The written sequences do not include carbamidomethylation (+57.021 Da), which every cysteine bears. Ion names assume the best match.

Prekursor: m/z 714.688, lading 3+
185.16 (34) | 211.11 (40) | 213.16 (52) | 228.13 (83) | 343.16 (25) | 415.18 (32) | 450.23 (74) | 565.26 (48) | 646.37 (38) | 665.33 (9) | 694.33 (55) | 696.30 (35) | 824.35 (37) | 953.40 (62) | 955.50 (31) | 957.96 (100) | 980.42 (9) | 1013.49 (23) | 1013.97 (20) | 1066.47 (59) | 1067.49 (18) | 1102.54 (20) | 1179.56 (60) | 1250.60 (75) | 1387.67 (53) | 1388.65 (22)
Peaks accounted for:
  957.96 y_17++
  228.13 b_2
  1250.60 y_11
  450.23 y_4
  953.40 y_8
  1179.56 y_10
  1066.47 y_9
  694.33 y_12++
  1387.67 y_12
  565.26 y_5
  211.11 b_2-NH3
  824.35 y_7
  696.30 y_6
  415.18 int. DLDA
  343.16 b_3
  1013.49 y_18-NH3++
Hits:
* VQDLDAIHALLEQMDSSTR (confidence 0.99)
Elemental formula: C89H148N26O33S
Intensity explained: 77%
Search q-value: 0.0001
Organism: Pseudomonas putida
Residues whose order the peaks leave open: V1-Q2, L4-I7, S16-R19

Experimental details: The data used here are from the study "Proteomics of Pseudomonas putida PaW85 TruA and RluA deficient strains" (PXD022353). Organism of origin: Pseudomonas putida KT2440. Digestion enzyme: trypsin. Note that the instrument was LTQ Orbitrap XL.